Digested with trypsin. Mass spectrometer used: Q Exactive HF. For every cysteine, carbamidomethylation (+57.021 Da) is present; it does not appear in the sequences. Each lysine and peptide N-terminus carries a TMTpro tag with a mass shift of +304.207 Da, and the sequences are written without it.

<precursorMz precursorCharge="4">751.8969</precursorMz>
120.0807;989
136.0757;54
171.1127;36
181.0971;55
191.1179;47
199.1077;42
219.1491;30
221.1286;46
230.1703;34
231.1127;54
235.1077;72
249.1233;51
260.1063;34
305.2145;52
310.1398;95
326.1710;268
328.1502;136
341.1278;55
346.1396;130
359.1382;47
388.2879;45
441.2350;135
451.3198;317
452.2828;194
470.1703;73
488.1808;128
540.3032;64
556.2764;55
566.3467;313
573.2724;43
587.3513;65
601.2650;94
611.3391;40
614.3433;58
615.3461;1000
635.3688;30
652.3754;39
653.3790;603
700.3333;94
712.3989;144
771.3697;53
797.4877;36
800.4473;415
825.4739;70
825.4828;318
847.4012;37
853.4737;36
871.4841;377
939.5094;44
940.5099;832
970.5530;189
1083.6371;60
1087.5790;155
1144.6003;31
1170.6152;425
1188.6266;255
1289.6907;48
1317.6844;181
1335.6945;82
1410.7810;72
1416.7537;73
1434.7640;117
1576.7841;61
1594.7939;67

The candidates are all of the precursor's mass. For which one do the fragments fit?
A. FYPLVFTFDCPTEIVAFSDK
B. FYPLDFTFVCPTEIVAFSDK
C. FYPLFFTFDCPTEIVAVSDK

B: FYPLDFTFVCPTEIVAFSDK.

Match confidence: secure, 99%
Fragment annotation: 451.3198 (y1), 566.3467 (y2), 653.3790 (y3), 800.4473 (y4), 871.4841 (y5), 970.5530 (y6), 1083.6371 (y7), 1410.7810 (y10), 452.2828 (b1), 615.3461 (b2), 712.3989 (b3), 825.4828 (b4), 940.5099 (b5), 1087.5790 (b6), 1188.6266 (b7), 1335.6945 (b8), 1434.7640 (b9), 1594.7939 (b10), 635.3688 (y3-H2O), 853.4737 (y5-H2O), 1170.6152 (b7-H2O), 1317.6844 (b8-H2O), 1416.7537 (b9-H2O), 1576.7841 (b10-H2O), 587.3513 (a2), 797.4877 (a4), 171.1127 (internal VA), 181.0971 (internal PT-H2O), 199.1077 (internal PT), 221.1286 (internal FT-CO), 231.1127 (internal FT-H2O), 235.1077 (internal FS), 249.1233 (internal FT), 260.1063 (internal VC), 310.1398 (internal PTE-H2O), 326.1710 (internal PLD), 328.1502 (internal PTE), 341.1278 (internal CPT-H2O), 359.1382 (internal CPT), 441.2350 (internal PTEI), 488.1808 (internal CPTE), 540.3032 (internal PTEIV), 611.3391 (internal PTEIVA), 120.0807 (imm F), 136.0757 (imm Y), 305.2145 (cleaved tag)